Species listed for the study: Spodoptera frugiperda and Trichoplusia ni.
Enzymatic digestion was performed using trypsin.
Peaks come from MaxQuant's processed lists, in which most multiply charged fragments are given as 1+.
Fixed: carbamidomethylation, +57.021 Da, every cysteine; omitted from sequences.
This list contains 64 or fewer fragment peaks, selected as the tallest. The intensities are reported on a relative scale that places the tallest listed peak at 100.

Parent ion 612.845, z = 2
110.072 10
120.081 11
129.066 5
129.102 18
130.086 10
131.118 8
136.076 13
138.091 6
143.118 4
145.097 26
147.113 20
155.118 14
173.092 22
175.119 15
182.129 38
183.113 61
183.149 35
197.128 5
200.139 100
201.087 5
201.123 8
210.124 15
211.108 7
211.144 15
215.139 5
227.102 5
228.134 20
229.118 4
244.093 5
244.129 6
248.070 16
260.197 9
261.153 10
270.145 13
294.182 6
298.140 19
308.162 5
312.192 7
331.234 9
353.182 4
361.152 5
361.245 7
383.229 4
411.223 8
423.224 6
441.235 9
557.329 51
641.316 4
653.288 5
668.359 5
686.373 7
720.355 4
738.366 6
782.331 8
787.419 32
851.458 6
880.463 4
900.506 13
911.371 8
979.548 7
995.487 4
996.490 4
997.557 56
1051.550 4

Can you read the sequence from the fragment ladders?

The precursor has m/z 612.845 and charge 2+, which gives a neutral mass of 1223.675 Da.

y-ion series, C-terminus onward, starting at 19.018 (water plus a proton):
y1 147.113: +128.095 = K
y2 260.197: +113.084 = L/I
y3 331.234: +71.037 = A
y5 557.329: +226.095 = perhaps E + P (order unknown)
y6 686.373: +129.044 = E
y7 787.419: +101.046 = T
y8 900.506: +113.087 = L/I
y9 997.557: +97.051 = P
From the final y ion to the full peptide (MH+): 227.13 = perhaps A + R, or L/I + N, or Q + V (order unknown)

b ladder, starting at 1.007 for a proton, read from the N-terminus:
b2 228.134: +227.127 = perhaps A + R, or L/I + N, or Q + V (order unknown)
b? 668.359: +440.225 = an unread stretch

Reading, N- to C-terminus: <227.127>PLTE<226.095>ALK (unresolved stretches are given as masses). L stands for leucine or isoleucine, which have the same mass.

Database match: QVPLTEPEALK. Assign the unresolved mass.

Gap 227.127 -> QV (227.127)
Gap 226.095 -> PE (226.095)
Calculated mass 1223.676 Da; observed 1223.675 Da.

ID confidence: near certain, 99%
Marked peaks:
- 147.11: y1
- 260.20: y2
- 331.23: y3
- 557.33: y5
- 686.37: y6
- 787.42: y7
- 900.51: y8
- 997.56: y9
- 228.13: b2
- 668.36: b6
- 129.10: y1-H2O
- 130.09: y1-NH3
- 979.55: y9-H2O
- 210.12: b2-H2O
- 211.11: b2-NH3
- 308.16: b3-NH3
- 200.14: a2
- 173.09: int EA-CO
- 183.15: int PL-CO
- 197.13: int VP
- 201.09: int EA
- 211.14: int PL
- 215.14: int LT
- 227.10: int EP
- 294.18: int PLT-H2O
- 298.14: int PEA
- 312.19: int PLT
- 411.22: int PEAL
- 441.24: int PLTE